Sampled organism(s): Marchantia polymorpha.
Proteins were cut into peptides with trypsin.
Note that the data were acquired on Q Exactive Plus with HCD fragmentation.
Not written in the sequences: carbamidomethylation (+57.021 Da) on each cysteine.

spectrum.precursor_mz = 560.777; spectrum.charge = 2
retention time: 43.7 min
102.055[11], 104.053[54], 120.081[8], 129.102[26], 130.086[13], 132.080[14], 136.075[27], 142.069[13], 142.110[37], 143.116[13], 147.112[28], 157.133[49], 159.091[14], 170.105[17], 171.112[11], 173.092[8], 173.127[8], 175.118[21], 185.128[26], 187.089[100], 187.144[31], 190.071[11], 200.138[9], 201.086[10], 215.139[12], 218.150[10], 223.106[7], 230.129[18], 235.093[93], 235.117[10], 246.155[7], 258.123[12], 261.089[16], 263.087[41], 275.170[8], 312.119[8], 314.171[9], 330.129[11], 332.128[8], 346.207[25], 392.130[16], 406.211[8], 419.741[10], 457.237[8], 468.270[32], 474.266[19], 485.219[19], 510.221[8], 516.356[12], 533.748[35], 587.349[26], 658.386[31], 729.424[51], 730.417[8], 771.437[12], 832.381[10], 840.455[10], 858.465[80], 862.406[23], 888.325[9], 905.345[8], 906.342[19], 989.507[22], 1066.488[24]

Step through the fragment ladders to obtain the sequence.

The precursor sits at m/z 560.777 with charge 2+, so the neutral mass is 1119.539 Da.

y ladder, starting at 19.018 for water plus a proton, read from the C-terminus:
y1 147.112: +128.094 = K
y2 218.150: +71.038 = A
y 346.207: +128.057 = a gap, perhaps Q, or A + G
y 474.266: +128.059 = Q
y 587.349: +113.083 = L/I
y 658.386: +71.037 = A
y 729.424: +71.038 = A
y 858.465: +129.041 = E
y 989.507: +131.042 = M
Delta (MH+ - last y): 131.04 = M

b series | from N-terminus | start H+ (1.007):
b2 263.087: +262.080 = a gap, perhaps D + F, or D + M(+15.99), or M + M
b3 392.130: +129.043 = E

From these steps alone: MMEAALQ<128.057>AK. L = Leu or Ile.

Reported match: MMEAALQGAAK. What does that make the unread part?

128.057: GA, 128.059 by calculation
The peptide's calculated mass is 1119.542 Da.

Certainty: firm, 99%
Peak annotations:
  102.055 imm. E
  104.053 imm. M
  129.102 y1-H2O
  130.086 y1-NH3
  147.112 y1
  200.138 y2-H2O
  218.150 y2
  235.093 a2
  263.087 b2
  332.128 int(MEA)
  346.207 y4
  392.130 b3
  457.237 y5-NH3
  474.266 y5
  587.349 y6
  658.386 y7
  729.424 y8
  840.455 y9-H2O
  858.465 y9
  989.507 y10